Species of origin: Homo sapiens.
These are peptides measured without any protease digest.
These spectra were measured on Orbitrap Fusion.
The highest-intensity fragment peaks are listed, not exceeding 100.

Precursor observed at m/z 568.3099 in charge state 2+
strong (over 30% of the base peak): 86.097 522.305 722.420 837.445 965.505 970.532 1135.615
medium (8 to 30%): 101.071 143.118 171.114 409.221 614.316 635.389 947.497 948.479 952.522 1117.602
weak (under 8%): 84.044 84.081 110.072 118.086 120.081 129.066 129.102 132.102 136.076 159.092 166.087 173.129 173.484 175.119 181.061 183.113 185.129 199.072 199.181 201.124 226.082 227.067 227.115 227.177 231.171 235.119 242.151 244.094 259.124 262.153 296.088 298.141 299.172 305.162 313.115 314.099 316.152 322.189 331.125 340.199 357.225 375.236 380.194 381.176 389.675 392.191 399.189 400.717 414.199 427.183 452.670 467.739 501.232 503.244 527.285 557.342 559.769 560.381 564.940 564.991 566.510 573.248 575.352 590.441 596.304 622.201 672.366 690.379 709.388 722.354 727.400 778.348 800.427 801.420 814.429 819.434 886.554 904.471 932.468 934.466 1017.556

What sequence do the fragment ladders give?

The precursor has m/z 568.3099 and charge 2+, which gives a neutral mass of 1134.605 Da.

With water plus a proton (19.018) as the starting point, the y ladder from the C-terminus reads:
y1 166.087: +147.069 = F
y2 322.189: +156.102 = R
y3 409.221: +87.032 = S
y4 522.305: +113.084 = L/I
y5 635.389: +113.084 = L/I
y6 722.420: +87.031 = S
y7 837.445: +115.025 = D
y8 965.505: +128.060 = Q
From the end of the y ladder to the whole peptide (MH+): 170.11 = a gap that fits A + V, or G + L/I (order open)

b ions, from the N-terminus, starting at a proton (1.007):
b2 171.114: +170.107 = a gap that fits A + V, or G + L/I (order open)
b3 299.172: +128.058 = Q
b4 414.199: +115.027 = D
b5 501.232: +87.033 = S
b6 614.316: +113.084 = L/I
b7 727.400: +113.084 = L/I
b8 814.429: +87.029 = S
b9 970.532: +156.103 = R
From the final b ion to the full peptide (MH+, water subtracted): 147.07 = F

Reading, N- to C-terminus: {170.107}QDSLLSRF (unresolved stretches are given as masses). Any L could be I.

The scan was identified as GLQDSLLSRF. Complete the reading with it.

170.107 Da is GL, whose residues add up to 170.106.
Calculated mass 1134.603 Da; observed 1134.605 Da.

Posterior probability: 0.99
Ions assigned: y(1)+ = 166.09 | y(2)+ = 322.19 | y(3)+ = 409.22 | y(4)+ = 522.31 | y(5)+ = 635.39 | y(6)+ = 722.42 | y(7)+ = 837.45 | y(8)+ = 965.51 | b(2)+ = 171.11 | b(3)+ = 299.17 | b(4)+ = 414.20 | b(5)+ = 501.23 | b(6)+ = 614.32 | b(7)+ = 727.40 | b(8)+ = 814.43 | b(9)+ = 970.53 | y(2)-NH3+ = 305.16 | y(3)-NH3+ = 392.19 | y(7)-H2O+ = 819.43 | y(8)-H2O+ = 947.50 | y(8)-NH3+ = 948.48 | b(6)-H2O+ = 596.30 | b(7)-H2O+ = 709.39 | b(9)-H2O+ = 952.52 | a(2)+ = 143.12 | parent+ = 1135.62 | internal SL-CO = 173.13 | internal SL-H2O = 183.11 | internal LL-CO = 199.18 | internal SL = 201.12 | internal LL = 227.18 | internal LQ = 242.15 | internal QD = 244.09 | internal DSL-H2O = 298.14 | internal QDS-H2O = 313.12 | internal DSL = 316.15 | internal QDS = 331.13 | internal LSR = 357.23 | imm Q-NH3 = 84.04 | imm L/I = 86.10 | imm Q = 101.07 | imm F = 120.08